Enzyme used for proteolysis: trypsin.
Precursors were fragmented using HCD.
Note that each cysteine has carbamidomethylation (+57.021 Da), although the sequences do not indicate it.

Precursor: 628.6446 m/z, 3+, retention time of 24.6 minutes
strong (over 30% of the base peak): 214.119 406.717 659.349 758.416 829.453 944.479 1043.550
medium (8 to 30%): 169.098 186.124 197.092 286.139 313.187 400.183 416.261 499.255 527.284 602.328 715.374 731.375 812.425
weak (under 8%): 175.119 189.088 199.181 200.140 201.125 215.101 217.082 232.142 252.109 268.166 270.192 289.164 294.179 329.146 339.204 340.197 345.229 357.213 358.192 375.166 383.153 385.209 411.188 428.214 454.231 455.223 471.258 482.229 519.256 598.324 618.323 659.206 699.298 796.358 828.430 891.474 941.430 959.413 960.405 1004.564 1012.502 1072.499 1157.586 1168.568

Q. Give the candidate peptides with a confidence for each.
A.
1. DEPNKDPYLPPVTENR, 99%

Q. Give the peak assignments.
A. 175.119 (y1); 289.164 (y2); 519.256 (y4); 618.323 (y5); 715.374 (y6); 358.192 (y6++); 812.425 (y7); 406.717 (y7++); 699.298 (b6); 796.358 (b7); 959.413 (b8); 1072.499 (b9); 217.082 (a2)

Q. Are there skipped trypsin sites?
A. The chain stayed uncut after K5, which makes 1.

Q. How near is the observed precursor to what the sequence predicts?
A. m/z calculated: 628.6426. Resulting error: +3.1 ppm.

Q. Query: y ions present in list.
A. y1, y2, y4, y5, y6 and y7.